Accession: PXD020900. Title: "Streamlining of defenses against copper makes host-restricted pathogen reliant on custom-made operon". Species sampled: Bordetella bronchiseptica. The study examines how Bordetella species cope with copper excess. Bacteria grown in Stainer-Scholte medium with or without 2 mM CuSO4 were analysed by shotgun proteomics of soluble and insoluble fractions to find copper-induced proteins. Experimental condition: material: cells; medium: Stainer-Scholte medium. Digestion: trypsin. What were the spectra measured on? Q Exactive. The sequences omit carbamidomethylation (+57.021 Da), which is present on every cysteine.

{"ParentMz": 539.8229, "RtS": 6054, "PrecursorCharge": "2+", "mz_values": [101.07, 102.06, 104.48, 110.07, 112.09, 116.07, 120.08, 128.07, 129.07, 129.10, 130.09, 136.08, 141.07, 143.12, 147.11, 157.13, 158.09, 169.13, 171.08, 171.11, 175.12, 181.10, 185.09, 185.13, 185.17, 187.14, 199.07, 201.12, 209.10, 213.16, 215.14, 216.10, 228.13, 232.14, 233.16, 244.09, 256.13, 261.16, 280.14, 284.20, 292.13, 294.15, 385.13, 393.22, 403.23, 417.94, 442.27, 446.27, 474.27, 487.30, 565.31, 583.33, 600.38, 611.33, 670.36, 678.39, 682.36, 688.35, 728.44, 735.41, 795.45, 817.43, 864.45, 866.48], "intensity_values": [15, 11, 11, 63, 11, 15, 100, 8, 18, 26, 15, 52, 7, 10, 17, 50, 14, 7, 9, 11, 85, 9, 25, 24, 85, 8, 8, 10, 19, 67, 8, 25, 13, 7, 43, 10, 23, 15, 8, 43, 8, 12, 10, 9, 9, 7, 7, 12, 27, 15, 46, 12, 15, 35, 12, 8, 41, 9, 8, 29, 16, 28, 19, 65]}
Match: LVALAHALDR
Reliability: secure, 99%
Modifications: none
Chemical formula: C48H83N15O13
Precursor mass error: +1.6 ppm
Intensity explained: 39%
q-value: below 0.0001
Fragment ions:
185.17 a2
175.12 y1
213.16 b2
866.48 y8
110.07 imm H
284.20 b3
682.36 y6
611.33 y5
474.27 y4
795.45 y7
158.09 y1-NH3
112.09 imm R-NH3
393.22 internal ALAH
403.23 y3
280.14 internal AHA
Probable co-eluting peptide: TNEGLGYLGR/2 at m/z 540.28, with b2 216.10, y2 232.14, y5 565.31, y6 678.39, y7 735.41, y8 864.45